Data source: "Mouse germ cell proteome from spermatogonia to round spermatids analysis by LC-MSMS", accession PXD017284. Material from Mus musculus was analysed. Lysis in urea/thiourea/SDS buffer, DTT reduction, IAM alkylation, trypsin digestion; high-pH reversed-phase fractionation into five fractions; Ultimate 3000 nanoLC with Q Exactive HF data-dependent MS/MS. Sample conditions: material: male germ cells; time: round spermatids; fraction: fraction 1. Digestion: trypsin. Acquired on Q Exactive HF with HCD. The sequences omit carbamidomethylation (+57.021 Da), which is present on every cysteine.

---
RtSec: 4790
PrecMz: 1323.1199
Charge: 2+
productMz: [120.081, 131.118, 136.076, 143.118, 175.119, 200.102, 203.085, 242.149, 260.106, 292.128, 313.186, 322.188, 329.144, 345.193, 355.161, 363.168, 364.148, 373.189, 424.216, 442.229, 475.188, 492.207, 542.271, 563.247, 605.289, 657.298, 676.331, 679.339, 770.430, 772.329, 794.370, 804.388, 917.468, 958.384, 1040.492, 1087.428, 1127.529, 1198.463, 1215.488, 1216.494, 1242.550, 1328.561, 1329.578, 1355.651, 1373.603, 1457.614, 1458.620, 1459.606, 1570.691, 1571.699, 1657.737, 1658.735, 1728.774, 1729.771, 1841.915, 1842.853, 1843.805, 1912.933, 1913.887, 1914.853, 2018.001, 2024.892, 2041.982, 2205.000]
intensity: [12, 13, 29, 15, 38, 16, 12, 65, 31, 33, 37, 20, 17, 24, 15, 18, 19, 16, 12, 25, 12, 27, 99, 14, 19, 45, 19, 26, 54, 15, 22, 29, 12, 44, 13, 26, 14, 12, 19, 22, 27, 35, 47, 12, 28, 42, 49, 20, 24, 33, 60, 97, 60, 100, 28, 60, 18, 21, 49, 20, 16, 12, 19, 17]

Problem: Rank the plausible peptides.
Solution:
#1 LQAEYQALASLELQEGEDDGYFR	99%

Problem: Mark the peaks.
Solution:
m/z 120.08: immonium F
m/z 136.08: immonium Y
m/z 175.12: y1
m/z 200.10: QA internal
m/z 242.15: b2
m/z 292.13: YQ internal
m/z 313.19: b3
m/z 322.19: y2
m/z 329.14: QAE internal
m/z 363.17: YQA internal
m/z 364.15: AEY internal
m/z 424.22: b4-H2O
m/z 442.23: b4
m/z 492.21: QAEY internal
m/z 542.27: y4
m/z 605.29: b5
m/z 657.30: y5
m/z 772.33: y6
m/z 804.39: b7
m/z 917.47: b8
m/z 958.38: y8
m/z 1087.43: y9
m/z 1198.46: y10-NH3
m/z 1215.49: y10
m/z 1216.49: y10 13C
m/z 1328.56: y11
m/z 1457.61: y12
m/z 1458.62: y12 13C
m/z 1570.69: y13
m/z 1571.70: y13 13C
m/z 1657.74: y14
m/z 1658.74: y14 13C
m/z 1728.77: y15
m/z 1729.77: y15 13C